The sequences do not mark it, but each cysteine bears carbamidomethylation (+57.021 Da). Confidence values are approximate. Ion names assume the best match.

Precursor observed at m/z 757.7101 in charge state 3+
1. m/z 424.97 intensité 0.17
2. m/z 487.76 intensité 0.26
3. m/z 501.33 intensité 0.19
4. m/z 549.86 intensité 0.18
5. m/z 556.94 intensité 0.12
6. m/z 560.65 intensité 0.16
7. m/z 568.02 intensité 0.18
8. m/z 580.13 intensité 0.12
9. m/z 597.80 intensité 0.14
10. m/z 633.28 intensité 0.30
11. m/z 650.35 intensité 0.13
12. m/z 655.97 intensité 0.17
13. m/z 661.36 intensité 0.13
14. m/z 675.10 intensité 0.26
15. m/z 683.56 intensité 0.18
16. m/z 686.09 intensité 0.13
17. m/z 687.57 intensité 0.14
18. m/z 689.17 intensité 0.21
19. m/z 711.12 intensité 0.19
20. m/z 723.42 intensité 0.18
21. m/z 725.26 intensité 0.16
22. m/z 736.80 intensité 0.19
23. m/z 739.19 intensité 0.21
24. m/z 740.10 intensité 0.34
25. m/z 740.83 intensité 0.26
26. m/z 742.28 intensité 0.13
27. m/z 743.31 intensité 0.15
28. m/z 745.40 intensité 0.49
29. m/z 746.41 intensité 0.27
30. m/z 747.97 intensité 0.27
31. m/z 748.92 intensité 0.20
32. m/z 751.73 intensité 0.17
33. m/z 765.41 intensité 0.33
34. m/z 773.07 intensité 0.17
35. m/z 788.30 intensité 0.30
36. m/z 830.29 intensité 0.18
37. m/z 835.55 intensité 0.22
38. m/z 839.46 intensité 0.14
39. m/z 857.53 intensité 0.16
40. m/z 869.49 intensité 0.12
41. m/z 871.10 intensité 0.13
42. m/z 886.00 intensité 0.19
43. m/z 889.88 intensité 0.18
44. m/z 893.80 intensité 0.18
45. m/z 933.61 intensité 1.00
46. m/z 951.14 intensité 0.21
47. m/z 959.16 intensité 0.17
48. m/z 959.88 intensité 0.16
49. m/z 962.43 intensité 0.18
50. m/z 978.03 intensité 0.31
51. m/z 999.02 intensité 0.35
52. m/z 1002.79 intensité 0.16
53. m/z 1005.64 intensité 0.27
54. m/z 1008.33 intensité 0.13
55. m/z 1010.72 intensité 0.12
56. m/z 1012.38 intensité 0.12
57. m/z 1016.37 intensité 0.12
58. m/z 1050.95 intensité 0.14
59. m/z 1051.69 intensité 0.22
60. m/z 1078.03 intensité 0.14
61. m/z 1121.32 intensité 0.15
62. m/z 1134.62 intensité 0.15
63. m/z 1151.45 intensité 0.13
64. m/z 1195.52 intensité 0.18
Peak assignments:
y4+: 501.33
y11++: 661.36
y6+: 765.41
b14++: 835.55
b15++: 886.00
b16-H2O++: 933.61
y15++: 951.14
b17++: 999.02
y17++: 1050.95
y9+: 1151.45
Assignment: VAAEETWYGIEQEYTLLQK
P(correct): 99%
Modifications: none
Molecular formula: C104H155N23O34
Intensity explained: 22%
Bond coverage: 8 of 18
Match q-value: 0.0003
Order not fixed by the main ion series: V1-A2, A3-E4, E5-Y8, G9-I10, E11-E13, Q18-K19

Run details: The proteins were cleaved with trypsin. Tandem mass spectra were obtained by CID. MS2 resolution: low (0.5 m/z tolerance).